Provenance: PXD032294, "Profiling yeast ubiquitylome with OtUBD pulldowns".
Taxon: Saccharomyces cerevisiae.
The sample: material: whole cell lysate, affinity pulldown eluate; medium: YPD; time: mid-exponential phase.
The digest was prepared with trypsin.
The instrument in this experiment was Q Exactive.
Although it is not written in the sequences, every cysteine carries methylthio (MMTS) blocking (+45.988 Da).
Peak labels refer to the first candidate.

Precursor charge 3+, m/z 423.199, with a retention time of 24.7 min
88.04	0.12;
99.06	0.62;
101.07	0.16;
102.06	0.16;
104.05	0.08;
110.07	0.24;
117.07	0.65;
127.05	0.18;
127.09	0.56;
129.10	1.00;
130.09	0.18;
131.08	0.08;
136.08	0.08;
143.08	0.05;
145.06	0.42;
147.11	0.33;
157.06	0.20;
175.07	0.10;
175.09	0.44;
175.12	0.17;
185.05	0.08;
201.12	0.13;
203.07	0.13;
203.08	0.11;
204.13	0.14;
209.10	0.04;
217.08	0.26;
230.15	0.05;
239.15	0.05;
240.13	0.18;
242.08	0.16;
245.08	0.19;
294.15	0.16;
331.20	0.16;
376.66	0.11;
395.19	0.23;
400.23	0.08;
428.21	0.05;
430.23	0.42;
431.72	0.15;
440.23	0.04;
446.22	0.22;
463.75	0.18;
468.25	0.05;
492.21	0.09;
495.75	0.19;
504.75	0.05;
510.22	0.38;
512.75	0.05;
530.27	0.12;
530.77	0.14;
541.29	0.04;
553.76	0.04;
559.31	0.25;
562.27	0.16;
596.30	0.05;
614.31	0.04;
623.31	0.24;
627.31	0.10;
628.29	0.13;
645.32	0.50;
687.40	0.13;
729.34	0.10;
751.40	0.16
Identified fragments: y1 147.11, y2 294.15, y3 395.19, y4 510.22, y5 623.31, y6 751.40, y7 2+ 440.23, y8 2+ 504.75, y9 2+ 562.27, b2 145.06, y1-H2O 129.10, y1-NH3 130.09, y2-CH4SO 230.15, y3-CH4SO 331.20, y4-CH4SO 446.22, y4-H2O 492.21, y5-CH4SO 559.31, y6-CH4SO 687.40, y7-NH3 2+ 431.72, y8-H2O 2+ 495.75, y9-CH4SO 2+ 530.27, y9-NH3 2+ 553.76, b2-H2O 127.05, b3-H2O 242.08, a2 117.07, immonium D 88.04, immonium Q 101.07, immonium E 102.06, immonium M 104.05, y9-CH4SO 2+ M+1 530.77
Top candidate: GSDEQKIDTM[+15.9949]K
Estimated confidence: secure
Not ruled out: none in contention
Modifications: oxidation on M10; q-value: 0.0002; Protein: Coatomer subunit beta (SEC26, P41810); Neutral mass: 1266.575 Da; Order not shown by the fragments: G1-S2